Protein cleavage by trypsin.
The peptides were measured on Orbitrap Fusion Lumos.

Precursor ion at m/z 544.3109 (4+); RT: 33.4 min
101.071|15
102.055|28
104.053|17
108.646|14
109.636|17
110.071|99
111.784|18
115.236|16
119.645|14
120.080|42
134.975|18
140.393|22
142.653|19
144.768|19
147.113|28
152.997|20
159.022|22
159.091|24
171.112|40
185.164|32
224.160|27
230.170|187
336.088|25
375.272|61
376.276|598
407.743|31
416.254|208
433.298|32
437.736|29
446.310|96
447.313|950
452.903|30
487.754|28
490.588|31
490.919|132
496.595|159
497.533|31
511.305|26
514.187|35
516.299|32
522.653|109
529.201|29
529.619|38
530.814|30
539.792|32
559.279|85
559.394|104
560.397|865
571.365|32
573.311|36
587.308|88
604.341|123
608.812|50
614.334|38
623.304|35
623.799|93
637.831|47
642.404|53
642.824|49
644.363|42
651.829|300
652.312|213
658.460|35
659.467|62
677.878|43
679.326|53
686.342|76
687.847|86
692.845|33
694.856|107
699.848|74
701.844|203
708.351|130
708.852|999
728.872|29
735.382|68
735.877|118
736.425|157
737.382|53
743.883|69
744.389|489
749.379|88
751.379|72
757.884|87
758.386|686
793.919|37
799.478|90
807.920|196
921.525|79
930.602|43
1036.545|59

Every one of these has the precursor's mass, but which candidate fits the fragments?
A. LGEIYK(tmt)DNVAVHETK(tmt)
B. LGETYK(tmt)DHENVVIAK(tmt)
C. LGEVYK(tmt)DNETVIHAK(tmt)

Option B, LGETYK(tmt)DHENVVIAK(tmt).

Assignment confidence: 99%
Fragment annotation:
imm E	102.055
imm H	110.071
b2	171.112
y2^2+	224.160
tag ion	230.170
y1	376.276
y2	447.313
y3	560.397
b8^2+	587.308
b9-H2O^2+	642.824
b9^2+	651.829
y4	659.467
b10-H2O^2+	699.848
b10^2+	708.852
b11-H2O^2+	749.379
b11^2+	758.386
b12^2+	807.920
b6	921.525
b7	1036.545